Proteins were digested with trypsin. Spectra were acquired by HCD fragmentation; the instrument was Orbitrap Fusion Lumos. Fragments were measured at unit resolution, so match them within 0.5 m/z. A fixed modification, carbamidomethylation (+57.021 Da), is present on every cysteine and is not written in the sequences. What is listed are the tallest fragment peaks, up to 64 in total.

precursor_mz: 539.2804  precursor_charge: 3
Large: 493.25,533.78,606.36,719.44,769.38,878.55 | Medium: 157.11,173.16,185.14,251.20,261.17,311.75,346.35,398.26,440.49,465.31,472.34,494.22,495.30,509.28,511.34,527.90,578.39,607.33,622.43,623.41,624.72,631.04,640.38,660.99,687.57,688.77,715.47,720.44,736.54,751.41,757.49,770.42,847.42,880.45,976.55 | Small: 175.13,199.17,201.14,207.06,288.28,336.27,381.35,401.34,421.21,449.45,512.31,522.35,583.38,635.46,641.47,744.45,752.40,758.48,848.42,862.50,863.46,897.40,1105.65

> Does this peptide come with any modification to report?
Yes, as follows: cyclisation to pyroglutamate on the N-terminus.

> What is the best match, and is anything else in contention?
[-17.0265]-QMIHIIQEELHNK, probability 99%

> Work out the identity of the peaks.
261.17	y2
398.26	y3
511.34	y4
640.38	y5
769.38	y6
897.40	y7
449.45	y7 2+
631.04	y10 2+
421.21	y10 3+
687.57	y11 2+
493.25	b4
606.36	b5
719.44	b6
847.42	b7
976.55	b8
751.41	y6-H2O
880.45	y7-NH3
465.31	a4
578.39	a5
1105.65	b9 or y9-H2O
494.22	b4 isotope
512.31	y4 isotope
607.33	b5 isotope
641.47	y5 isotope
720.44	b6 isotope
770.42	y6 isotope
848.42	b7 isotope

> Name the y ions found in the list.
y2, y3, y4, y5, y6, y7, y10 and y11.